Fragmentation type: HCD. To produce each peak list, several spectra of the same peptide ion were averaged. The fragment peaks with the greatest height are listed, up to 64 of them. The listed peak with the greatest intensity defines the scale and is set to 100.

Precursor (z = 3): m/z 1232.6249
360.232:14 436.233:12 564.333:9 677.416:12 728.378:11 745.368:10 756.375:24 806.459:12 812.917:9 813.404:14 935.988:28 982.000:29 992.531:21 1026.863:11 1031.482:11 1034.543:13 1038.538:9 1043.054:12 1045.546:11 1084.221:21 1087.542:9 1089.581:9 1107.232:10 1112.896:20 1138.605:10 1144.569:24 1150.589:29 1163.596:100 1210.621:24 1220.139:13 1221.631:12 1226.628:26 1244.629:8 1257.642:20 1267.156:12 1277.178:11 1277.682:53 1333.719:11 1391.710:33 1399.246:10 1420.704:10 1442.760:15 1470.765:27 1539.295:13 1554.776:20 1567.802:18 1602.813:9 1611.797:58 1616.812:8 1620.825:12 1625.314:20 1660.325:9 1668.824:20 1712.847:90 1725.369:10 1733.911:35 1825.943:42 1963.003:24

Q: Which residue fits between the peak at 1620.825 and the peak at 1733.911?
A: Difference 113.086, in line with leucine or isoleucine (L/I) (residue mass 113.084).

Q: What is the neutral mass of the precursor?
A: A neutral mass of 3694.853 Da follows from (m/z − 1.00728) × 3.

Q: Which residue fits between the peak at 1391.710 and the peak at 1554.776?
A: The two peaks differ by 163.066; this matches tyrosine (Y), residue mass 163.063.

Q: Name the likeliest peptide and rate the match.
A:
1) FVLSN(+0.98)GHGSMLIYSLLHLTGYDLPMEELKNFR: 0.99

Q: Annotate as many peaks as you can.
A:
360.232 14 b3
436.233 12 y3
564.333 9 y4
677.416 12 y5
728.378 11 a7
745.368 10 b14-H2O 2+
756.375 24 b7
806.459 12 y6
812.917 9 n/a
813.404 14 b8
935.988 28 b17 2+
982.000 29 y16 2+
992.531 21 b18 2+
1026.863 11 n/a
1031.482 11 n/a
1034.543 13 b19-NH3 2+
1038.538 9 y17 2+
1043.054 12 b19 2+
1045.546 11 n/a
1084.221 21 n/a
1087.542 9 n/a
1089.581 9 n/a
1107.232 10 n/a
1112.896 20 y29 3+
1138.605 10 y19 2+
1144.569 24 n/a
1150.589 29 y30 3+
1163.596 100 y9
1210.621 24 b22 2+
1220.139 13 y20 2+
1221.631 12 n/a
1226.628 26 prec-H2O 3+
1244.629 8 n/a
1257.642 20 b12
1267.156 12 b23 2+
1277.178 11 n/a
1277.682 53 n/a
1333.719 11 n/a
1391.710 33 y11
1399.246 10 n/a
1420.704 10 b13
1442.760 15 n/a
1470.765 27 y25 2+
1539.295 13 y26 2+
1554.776 20 y12
1567.802 18 y27 2+
1602.813 9 b15-H2O
1611.797 58 y13
1616.812 8 y28-NH3 2+
1620.825 12 b15
1625.314 20 y28 2+
1660.325 9 y29-NH3 2+
1668.824 20 y29 2+
1712.847 90 y14
1725.369 10 y30 2+
1733.911 35 b16
1825.943 42 y15
1963.003 24 y16